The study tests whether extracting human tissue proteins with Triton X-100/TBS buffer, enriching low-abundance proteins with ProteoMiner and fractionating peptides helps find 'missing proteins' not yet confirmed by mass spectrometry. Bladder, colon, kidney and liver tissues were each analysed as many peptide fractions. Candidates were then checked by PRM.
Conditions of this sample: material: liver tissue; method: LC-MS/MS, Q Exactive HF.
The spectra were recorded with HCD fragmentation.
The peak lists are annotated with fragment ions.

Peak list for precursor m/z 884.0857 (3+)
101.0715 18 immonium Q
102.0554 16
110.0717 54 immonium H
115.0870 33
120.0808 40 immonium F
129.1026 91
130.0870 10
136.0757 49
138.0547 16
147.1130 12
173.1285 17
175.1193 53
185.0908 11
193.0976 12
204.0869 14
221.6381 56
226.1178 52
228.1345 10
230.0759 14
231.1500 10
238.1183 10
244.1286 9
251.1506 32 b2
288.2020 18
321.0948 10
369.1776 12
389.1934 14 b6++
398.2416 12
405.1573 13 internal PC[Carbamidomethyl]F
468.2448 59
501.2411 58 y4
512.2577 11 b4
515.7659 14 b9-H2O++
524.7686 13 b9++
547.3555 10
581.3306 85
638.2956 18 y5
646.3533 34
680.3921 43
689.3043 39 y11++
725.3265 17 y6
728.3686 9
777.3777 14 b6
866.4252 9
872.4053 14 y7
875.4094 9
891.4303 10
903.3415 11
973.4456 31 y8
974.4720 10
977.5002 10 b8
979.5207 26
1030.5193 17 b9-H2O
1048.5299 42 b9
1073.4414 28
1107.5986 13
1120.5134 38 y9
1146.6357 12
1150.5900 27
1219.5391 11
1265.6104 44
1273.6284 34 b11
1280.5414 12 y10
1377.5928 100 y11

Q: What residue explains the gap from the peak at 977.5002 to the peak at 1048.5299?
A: The residue matching the gap of 71.0297 is alanine (A), residue mass 71.0371.

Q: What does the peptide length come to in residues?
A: Peptide length = 22 residues.

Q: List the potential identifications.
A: LHNFHQLSAPQPC[Carbamidomethyl]FTFSHPNRD (prob. 99%)

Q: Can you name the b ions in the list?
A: b2, b4, b6, b8, b9 and b11.

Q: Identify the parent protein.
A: Protein arginine N-methyltransferase 5 (PRMT5, O14744), residues 506 to 527.

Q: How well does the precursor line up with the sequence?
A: The theoretical value, m/z 884.0838, yields a relative error of +2.2 ppm.

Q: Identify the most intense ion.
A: For m/z 1377.5928, the assignment is y11: the last 11 residues (PCFTFSHPNRD), charge 1+.